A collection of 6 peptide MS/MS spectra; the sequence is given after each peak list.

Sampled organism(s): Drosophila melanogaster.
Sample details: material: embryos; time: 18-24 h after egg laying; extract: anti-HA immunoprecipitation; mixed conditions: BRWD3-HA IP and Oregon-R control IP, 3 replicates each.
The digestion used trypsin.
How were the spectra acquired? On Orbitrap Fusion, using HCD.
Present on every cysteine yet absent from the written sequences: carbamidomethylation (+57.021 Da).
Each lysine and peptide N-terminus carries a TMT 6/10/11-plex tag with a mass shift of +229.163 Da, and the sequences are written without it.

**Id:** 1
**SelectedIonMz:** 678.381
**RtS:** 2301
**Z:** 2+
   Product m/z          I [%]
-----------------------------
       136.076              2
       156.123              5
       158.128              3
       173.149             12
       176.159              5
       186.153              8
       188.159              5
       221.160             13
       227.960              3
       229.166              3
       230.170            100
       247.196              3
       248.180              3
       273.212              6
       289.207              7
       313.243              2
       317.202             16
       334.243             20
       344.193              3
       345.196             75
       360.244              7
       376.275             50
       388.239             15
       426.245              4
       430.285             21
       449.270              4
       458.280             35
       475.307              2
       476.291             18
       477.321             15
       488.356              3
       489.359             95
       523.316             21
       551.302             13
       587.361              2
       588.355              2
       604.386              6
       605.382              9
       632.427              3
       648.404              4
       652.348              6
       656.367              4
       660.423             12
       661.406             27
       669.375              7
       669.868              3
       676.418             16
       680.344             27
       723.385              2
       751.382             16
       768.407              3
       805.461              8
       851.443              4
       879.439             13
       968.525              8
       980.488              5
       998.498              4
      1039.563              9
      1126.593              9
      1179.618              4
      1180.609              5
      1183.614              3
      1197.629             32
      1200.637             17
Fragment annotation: 376.28 [y1 +K], 477.32 [y2 +T], 605.38 [y3 +Q], 676.42 [y4 +A], 805.46 [y5 +E], 968.53 [y6 +Y], 1039.56 [y7 +A], 317.20 [b1 +S], 388.24 [b2 +A], 551.30 [b3 +Y], 680.34 [b4 +E], 751.38 [b5 +A], 879.44 [b6 +Q], 980.49 [b7 +T], 588.36 [y3-17], 289.21 [a1], 360.24 [a2], 652.35 [a4], 723.39 [a5], 851.44 [a6], 669.38 [precursor-18^2+], 669.87 [precursor-17^2+], 136.08 [imm Y], 230.17 [intact tag]
Best candidate: SAYEAQTK (very strong, 99%)
Protein's organism: Drosophila melanogaster; Residues whose order the peaks leave open: none

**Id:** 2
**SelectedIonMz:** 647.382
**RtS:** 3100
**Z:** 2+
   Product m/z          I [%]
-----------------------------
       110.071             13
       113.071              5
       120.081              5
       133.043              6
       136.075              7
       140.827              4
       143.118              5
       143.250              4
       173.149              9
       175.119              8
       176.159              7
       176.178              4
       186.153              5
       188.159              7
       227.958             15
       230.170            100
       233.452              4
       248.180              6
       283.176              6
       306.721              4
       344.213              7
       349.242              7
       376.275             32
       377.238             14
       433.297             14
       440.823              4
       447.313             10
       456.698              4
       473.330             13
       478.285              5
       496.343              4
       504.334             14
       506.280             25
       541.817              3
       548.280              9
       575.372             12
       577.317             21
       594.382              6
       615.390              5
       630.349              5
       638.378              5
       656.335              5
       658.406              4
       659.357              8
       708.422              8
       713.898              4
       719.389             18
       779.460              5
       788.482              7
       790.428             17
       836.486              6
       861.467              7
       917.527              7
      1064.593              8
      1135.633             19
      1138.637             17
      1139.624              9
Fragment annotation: 376.28 [y1 +K], 433.30 [y2 +G], 504.33 [y3 +A], 575.37 [y4 +A], 788.48 [y7 +AAA], 917.53 [y8 +E], 377.24 [b1 +F], 506.28 [b2 +E], 577.32 [b3 +A], 719.39 [b5 +AA], 790.43 [b6 +A], 861.47 [b7 +A], 630.35 [b4-18], 349.24 [a1], 478.29 [a2], 638.38 [precursor-18^2+], 120.08 [imm F], 230.17 [intact tag]
Best candidate: FEAAAAAGK (very strong, 99%)
Residues whose order the peaks leave open: none

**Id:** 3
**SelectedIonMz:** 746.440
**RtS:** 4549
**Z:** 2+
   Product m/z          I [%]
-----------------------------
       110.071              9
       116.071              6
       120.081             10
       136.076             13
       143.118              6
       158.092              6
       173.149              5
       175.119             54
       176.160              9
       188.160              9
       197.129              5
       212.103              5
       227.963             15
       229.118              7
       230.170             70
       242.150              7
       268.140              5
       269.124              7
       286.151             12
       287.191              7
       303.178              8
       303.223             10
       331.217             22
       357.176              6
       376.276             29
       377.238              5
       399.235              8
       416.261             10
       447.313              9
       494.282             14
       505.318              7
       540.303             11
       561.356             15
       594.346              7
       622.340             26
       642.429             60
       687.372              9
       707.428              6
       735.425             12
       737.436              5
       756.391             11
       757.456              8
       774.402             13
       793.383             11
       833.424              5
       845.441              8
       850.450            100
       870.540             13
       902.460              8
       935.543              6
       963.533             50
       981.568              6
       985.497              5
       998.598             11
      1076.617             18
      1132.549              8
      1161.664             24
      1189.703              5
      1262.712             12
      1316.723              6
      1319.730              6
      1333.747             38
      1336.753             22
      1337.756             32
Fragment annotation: 175.12 [y1 +R], 303.18 [y2 +Q], 416.26 [y3 +L], 642.43 [y5 +II], 757.46 [y6 +D], 870.54 [y7 +L], 998.60 [y8 +Q], 1161.66 [y9 +Y], 331.22 [b1 +T], 494.28 [b2 +Y], 622.34 [b3 +Q], 735.43 [b4 +L], 850.45 [b5 +D], 963.53 [b6 +I], 1076.62 [b7 +I], 1189.70 [b8 +L], 158.09 [y1-17], 286.15 [y2-17], 399.24 [y3-17], 981.57 [y8-17], 833.42 [b5-17], 303.22 [a1], 594.35 [a3], 707.43 [a4], 935.54 [a6], 737.44 [precursor-18^2+], 229.12 [internal-LD], 242.15 [internal-QL], 357.18 [internal-QLD], 136.08 [imm Y], 230.17 [intact tag]
Best candidate: TYQLDIILQR (very strong, 99%)
Protein's organism: Drosophila melanogaster; Residues whose order the peaks leave open: none

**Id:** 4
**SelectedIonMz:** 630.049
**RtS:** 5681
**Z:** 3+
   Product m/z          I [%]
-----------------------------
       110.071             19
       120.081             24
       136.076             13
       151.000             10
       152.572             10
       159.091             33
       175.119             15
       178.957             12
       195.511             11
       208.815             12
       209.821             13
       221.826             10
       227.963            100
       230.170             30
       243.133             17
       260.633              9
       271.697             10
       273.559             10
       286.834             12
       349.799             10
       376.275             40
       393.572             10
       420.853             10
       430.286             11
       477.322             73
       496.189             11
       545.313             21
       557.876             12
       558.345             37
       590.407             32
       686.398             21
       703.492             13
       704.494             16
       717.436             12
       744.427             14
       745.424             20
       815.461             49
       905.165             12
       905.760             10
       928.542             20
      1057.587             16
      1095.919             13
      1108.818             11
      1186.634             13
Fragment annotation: 376.28 [y1 +K], 477.32 [y2 +T], 590.41 [y3 +L], 703.49 [y4 +L], 430.29 [b2 +LS], 558.35 [b3 +Q], 744.43 [b4 +W], 815.46 [b5 +A], 928.54 [b6 +L], 1057.59 [b7 +E], 159.09 [imm W], 230.17 [intact tag]
Best candidate: LSQWALEQLLTK (very strong, 99%)
Residues whose order the peaks leave open: L1-S2

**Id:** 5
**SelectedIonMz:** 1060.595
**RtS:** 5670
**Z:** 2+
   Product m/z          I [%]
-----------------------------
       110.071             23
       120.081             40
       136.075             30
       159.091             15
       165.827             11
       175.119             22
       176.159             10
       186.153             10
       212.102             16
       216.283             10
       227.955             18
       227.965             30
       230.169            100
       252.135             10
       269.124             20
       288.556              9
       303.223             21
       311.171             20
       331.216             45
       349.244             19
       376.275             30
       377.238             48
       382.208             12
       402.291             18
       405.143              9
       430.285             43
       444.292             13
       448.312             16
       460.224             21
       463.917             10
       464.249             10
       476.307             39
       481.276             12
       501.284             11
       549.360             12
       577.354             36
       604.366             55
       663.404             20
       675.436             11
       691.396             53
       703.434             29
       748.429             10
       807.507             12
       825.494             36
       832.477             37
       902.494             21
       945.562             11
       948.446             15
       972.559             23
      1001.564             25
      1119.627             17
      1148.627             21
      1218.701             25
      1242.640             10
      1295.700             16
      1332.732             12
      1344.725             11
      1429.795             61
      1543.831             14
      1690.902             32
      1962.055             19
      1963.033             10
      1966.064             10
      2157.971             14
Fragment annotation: 175.12 [y1 +R], 444.29 [y4 +VIG], 825.49 [y8], 972.56 [y9 +F], 1119.63 [y10 +F], 1218.70 [y11 +V], 1332.73 [y12 +N], 1429.80 [y13 +P], 1543.83 [y14 +N], 1690.90 [y15 +F], 331.22 [b1 +T], 430.29 [b2 +V], 577.35 [b3 +F], 691.40 [b4 +N], 902.49 [b6 +PN], 1001.56 [b7 +V], 1148.63 [b8 +F], 1295.70 [b9 +F], 303.22 [a1], 402.29 [a2], 549.36 [a3], 663.40 [a4], 212.10 [internal-NP], 269.12 [internal-PGN], 311.17 [internal-PNV], 382.21 [internal-PGNI], 481.28 [internal-PGNIV], 120.08 [imm F], 230.17 [intact tag]
Best candidate: TVFNPNVFFPGNIVIGR (very strong, 99%)
Residues whose order the peaks leave open: P10-I13, V14-G16

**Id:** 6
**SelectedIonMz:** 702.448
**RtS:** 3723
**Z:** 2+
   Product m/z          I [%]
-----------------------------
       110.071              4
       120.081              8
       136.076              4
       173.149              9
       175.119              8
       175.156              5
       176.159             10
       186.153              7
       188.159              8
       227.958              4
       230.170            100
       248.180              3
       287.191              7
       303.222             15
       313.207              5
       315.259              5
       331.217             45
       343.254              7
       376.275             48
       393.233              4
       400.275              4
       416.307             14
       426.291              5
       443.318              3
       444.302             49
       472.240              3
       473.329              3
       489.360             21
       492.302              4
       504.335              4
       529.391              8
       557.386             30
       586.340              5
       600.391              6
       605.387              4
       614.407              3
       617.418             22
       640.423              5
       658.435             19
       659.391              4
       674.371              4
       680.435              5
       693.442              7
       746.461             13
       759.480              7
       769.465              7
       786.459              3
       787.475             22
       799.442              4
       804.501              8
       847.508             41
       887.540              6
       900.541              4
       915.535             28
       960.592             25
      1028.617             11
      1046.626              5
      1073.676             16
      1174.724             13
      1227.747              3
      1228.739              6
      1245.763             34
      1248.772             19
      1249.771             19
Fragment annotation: 376.28 [y1 +K], 489.36 [y2 +L], 617.42 [y3 +Q], 746.46 [y4 +E], 847.51 [y5 +T], 960.59 [y6 +I], 1073.68 [y7 +I], 331.22 [b1 +T], 444.30 [b2 +I], 557.39 [b3 +I], 658.44 [b4 +T], 787.48 [b5 +E], 915.54 [b6 +Q], 1028.62 [b7 +L], 600.39 [y3-17], 426.29 [b2-18], 640.42 [b4-18], 769.47 [b5-18], 303.22 [a1], 416.31 [a2], 529.39 [a3], 759.48 [a5], 887.54 [a6], 693.44 [precursor-18^2+], 472.24 [internal-ITEQ], 230.17 [intact tag]
Best candidate: TIITEQLK (very strong, 99%)
Protein's organism: Drosophila melanogaster; Residues whose order the peaks leave open: none